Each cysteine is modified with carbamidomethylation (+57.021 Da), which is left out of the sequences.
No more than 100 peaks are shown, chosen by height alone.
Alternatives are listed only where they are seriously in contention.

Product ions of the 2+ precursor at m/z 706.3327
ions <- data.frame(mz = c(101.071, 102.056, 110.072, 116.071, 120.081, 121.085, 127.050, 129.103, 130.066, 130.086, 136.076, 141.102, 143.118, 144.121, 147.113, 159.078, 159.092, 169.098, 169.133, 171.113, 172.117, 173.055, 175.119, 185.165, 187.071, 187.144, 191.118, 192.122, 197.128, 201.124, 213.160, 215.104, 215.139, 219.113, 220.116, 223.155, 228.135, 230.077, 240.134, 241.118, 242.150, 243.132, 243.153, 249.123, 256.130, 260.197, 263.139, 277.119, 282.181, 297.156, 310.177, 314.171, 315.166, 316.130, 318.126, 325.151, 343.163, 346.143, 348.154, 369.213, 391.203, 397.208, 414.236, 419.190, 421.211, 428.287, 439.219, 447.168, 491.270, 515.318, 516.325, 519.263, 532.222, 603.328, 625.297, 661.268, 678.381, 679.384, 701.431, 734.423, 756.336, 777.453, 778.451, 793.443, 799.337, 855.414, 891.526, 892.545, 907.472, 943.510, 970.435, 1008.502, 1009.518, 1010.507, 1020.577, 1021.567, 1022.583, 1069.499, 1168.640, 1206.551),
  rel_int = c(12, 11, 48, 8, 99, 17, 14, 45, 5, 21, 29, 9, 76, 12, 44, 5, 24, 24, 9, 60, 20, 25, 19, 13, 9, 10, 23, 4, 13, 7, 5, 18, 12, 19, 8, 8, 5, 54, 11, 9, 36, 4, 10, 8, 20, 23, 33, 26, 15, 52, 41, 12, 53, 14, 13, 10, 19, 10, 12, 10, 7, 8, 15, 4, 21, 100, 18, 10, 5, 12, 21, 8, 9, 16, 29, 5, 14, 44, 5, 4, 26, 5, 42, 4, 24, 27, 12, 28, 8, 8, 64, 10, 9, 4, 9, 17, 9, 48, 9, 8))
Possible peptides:
* GDGLVDVMWEYK (confidence 99%)
PTMs: none | Molecular formula: C64H94N14O20S | Theoretical neutral mass: 1410.6490 Da | Precursor mass error: +1.3 ppm | From protein: CD2 antigen cytoplasmic tail-binding protein 2 (CD2BP2, O95400) | Residues: 275-286 | Species: Homo sapiens
Annotated peaks: imm E at 102.056, y1-H2O at 129.103, y1-NH3 at 130.086, imm Y at 136.076, y1 at 147.113, imm W at 159.092, b2 at 173.055, b3 at 230.077, y2 at 310.177, internal VDV at 314.171, a4 at 315.166, b4-H2O at 325.151, b4 at 343.163, internal DVM at 346.143, y3-H2O at 421.211, y3 at 439.219, internal MWE at 447.168, internal DVMW at 532.222, y4 at 625.297, y5 at 756.336, y6 at 855.414, y7 at 970.435, y8 at 1069.499

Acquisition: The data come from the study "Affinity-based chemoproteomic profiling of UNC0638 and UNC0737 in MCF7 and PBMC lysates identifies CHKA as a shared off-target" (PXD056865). In terms of species, the sample is from Homo sapiens. Peptides were produced with trypsin as the protease. Acquired on Q Exactive. Fragment m/z values are singly charged equivalents where a charge could be assigned, and as recorded otherwise.